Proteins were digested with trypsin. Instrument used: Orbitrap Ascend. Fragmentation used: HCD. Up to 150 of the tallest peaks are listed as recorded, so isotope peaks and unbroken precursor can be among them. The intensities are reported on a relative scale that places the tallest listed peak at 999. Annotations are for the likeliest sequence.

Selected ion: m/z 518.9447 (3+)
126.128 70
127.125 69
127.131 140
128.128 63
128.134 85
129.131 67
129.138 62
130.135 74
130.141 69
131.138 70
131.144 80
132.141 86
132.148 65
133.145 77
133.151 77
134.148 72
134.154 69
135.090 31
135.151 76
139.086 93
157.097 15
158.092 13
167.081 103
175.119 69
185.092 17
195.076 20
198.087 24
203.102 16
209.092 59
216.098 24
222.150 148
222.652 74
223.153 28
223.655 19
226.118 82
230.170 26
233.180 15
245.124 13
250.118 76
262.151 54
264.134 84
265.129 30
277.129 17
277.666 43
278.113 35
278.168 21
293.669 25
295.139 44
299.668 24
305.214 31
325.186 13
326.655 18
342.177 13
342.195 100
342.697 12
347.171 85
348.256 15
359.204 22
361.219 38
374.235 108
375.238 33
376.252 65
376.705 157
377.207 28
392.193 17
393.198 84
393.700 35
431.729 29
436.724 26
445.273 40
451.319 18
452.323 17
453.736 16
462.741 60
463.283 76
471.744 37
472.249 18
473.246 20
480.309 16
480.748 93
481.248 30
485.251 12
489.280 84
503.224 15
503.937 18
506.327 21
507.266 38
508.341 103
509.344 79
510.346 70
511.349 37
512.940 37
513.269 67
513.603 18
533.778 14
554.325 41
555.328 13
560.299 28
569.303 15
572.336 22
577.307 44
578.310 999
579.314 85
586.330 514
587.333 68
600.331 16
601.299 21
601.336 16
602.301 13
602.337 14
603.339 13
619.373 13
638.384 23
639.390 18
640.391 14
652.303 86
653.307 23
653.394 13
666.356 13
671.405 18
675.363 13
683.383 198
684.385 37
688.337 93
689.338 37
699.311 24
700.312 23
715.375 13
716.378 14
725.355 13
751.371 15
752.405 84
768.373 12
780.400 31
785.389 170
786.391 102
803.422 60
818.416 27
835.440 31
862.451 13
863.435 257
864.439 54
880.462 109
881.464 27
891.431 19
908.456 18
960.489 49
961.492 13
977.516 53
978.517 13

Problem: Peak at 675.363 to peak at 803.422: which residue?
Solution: They sit 128.059 apart, and that matches glutamine (Q) (residue mass 128.059).

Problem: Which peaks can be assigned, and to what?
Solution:
- 126.128: reporter
- 127.125: reporter
- 127.131: reporter
- 128.128: reporter
- 128.134: reporter
- 129.131: reporter
- 129.138: reporter
- 130.135: reporter
- 130.141: reporter
- 131.138: reporter
- 131.144: reporter
- 132.141: reporter
- 132.148: reporter
- 133.145: reporter
- 133.151: reporter
- 134.148: reporter
- 134.154: reporter
- 135.151: reporter
- 139.086: int. S[Dehydrated]P-CO
- 158.092: y1-NH3
- 167.081: int. S[Dehydrated]P
- 175.119: y1
- 198.087: int. QS[Dehydrated]
- 226.118: int. PQ
- 245.124: y2-NH3
- 262.151: y2
- 264.134: int. S[Dehydrated]PP
- 277.129: int. PQS[Dehydrated]-H2O
- 293.669: y5(2+)
- 295.139: int. PQS[Dehydrated]
- 305.214: tag ion
- 325.186: int. PQV
- 342.195: y6(2+)
- 342.697: y6(2+) isotope
- 348.256: a1
- 361.219: y3
- 376.252: b1
- 376.705: y7(2+)
- 377.207: y7(2+) isotope
- 392.193: int. PQS[Dehydrated]P
- 431.729: y8-H2O(2+)
- 445.273: b2-H2O
- 463.283: b2
- 480.748: y9-NH3(2+)
- 481.248: y9-NH3(2+) isotope
- 489.280: y4
- 512.940: precursor-H2O(3+)
- 513.269: precursor-NH3(3+)
- 513.603: precursor-NH3(3+) isotope
- 560.299: b3-H2O
- 569.303: y5-NH3
- 578.310: b3
- 579.314: b3 isotope
- 586.330: y5
- 587.333: y5 isotope
- 666.356: y6-NH3
- 675.363: b4
- 683.383: y6
- 684.385: y6 isotope
- 752.405: y7
- 803.422: b5
- 862.451: y8-H2O
- 863.435: y8-NH3
- 864.439: y8-NH3 isotope
- 880.462: y8
- 881.464: y8 isotope
- 960.489: y9-NH3
- 961.492: y9-NH3 isotope
- 977.516: y9
- 978.517: y9 isotope

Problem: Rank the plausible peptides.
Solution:
* [TMTpro]-ASDPQS[Dehydrated]PPQVSR - 90%